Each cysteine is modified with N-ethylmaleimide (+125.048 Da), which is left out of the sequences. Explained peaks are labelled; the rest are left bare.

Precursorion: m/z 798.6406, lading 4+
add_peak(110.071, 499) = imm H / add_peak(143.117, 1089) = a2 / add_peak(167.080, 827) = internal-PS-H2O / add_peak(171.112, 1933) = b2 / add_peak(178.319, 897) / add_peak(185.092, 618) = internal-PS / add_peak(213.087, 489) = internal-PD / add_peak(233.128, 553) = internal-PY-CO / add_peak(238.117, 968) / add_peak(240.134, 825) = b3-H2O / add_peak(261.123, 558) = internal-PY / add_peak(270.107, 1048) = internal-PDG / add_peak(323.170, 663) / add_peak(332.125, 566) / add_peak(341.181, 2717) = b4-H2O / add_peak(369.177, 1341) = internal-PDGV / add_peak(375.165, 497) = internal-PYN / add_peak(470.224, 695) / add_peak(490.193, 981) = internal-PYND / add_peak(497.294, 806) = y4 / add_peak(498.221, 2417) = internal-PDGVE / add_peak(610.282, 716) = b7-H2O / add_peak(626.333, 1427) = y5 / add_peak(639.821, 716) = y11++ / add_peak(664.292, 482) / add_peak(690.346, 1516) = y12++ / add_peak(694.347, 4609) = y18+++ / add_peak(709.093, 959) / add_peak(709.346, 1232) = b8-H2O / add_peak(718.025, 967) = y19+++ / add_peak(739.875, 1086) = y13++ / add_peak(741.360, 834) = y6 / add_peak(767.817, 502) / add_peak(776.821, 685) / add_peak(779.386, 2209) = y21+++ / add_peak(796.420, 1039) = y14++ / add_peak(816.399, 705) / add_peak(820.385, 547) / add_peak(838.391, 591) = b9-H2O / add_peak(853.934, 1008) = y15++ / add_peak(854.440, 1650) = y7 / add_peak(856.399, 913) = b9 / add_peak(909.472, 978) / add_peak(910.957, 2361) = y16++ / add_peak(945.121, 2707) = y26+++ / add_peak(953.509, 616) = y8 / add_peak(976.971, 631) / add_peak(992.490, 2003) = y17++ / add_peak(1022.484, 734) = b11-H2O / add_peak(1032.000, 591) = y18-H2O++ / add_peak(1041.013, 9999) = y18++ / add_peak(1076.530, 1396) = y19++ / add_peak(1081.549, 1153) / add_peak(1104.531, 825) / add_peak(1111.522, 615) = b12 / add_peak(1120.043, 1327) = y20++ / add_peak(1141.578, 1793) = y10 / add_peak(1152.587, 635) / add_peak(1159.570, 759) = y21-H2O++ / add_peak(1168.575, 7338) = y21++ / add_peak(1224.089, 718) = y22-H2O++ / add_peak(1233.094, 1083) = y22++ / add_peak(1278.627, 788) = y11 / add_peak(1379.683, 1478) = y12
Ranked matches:
1. VASTPDGVEPSAPYNDLVTHGMVLDEHGRK	near certain, 99%
Mods: none | Formula: C137H215N39O47S | Monoisotopic mass: 3190.5353 Da | Share of listed intensity explained: 86% | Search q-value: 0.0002 | Taxon: Rhodotorula toruloides | Order not fixed by the main ion series: V1-A2, S3-T4, P5-V8, G21-M22, H27-K30

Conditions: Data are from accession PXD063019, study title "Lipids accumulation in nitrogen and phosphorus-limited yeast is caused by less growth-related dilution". The study's record names Yarrowia lipolytica and Rhodotorula toruloides. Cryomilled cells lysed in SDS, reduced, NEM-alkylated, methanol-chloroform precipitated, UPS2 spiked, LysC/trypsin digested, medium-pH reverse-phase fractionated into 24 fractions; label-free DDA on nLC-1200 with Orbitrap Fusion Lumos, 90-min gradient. Recorded for this sample: strain: IFO0880; material: cells; method: label-free data-dependent acquisition, Orbitrap Fusion Lumos. Proteins were digested with trypsin. Fragmented using HCD.